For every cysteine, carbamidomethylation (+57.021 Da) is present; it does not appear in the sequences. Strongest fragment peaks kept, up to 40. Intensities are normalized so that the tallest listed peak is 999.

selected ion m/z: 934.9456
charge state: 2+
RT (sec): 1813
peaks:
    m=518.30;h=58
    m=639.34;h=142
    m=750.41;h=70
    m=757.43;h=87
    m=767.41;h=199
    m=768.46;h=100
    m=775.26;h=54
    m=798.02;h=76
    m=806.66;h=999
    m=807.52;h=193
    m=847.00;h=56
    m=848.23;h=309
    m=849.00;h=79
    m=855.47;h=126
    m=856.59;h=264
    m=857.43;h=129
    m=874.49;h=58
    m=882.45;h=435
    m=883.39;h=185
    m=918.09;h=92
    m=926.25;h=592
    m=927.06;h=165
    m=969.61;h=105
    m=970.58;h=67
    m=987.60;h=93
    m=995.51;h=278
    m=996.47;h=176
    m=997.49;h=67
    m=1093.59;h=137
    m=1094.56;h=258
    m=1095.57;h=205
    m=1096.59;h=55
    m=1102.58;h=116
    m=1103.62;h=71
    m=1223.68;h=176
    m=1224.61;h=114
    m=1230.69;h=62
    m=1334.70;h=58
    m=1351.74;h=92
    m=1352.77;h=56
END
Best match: VGTPYQEVIDQCGGFAK (confidence 99%)
Chemical formula: C82H125N21O27S
Monoisotopic mass: 1867.8774 Da
Error: -0.4 ppm
Cleavages seen: 8 of 16
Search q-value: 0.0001
From protein: Ion-translocating oxidoreductase complex subunit C (rnfC, A0AAC9QXY9)
Residues: 309-325
Protein's organism: Eubacterium limosum
Observed mass: 1867.877 Da
Assignments: 806.66 [y14^2], 926.25 [precursor-18^2], 882.45 [y8], 848.23 [y15-18^2], 995.51 [y9], 1094.56 [y10], 1095.57 [y10 iso1], 767.41 [y7], 883.39 [y8 iso1], 996.47 [y9 iso1], 1223.68 [y11], 639.34 [y6], 1102.58 [b10], 1224.61 [y11 iso1], 969.61 [b9-18], 768.46 [y7 iso1], 987.60 [b9], 1351.74 [y12], 757.43 [b7-18], 1103.62 [b10 iso1], 750.41 [y7-17], 1230.69 [b11], 518.30 [b5], 1334.70 [y12-17], 874.49 [b8], 1352.77 [y12 iso1]

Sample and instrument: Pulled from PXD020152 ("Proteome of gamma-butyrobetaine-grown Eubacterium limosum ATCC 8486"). The biological material was derived from Eubacterium limosum. Sample conditions: strain: ATCC 8486; genome: CP019962.1; material: cells; treatment: gamma-butyrobetaine as growth substrate; dose: 50 mM; medium: defined anaerobic low salt medium. Proteins were proteolysed with trypsin. Spectrometer: Orbitrap Fusion. Low-resolution MS/MS; allow 0.5 m/z on fragment masses.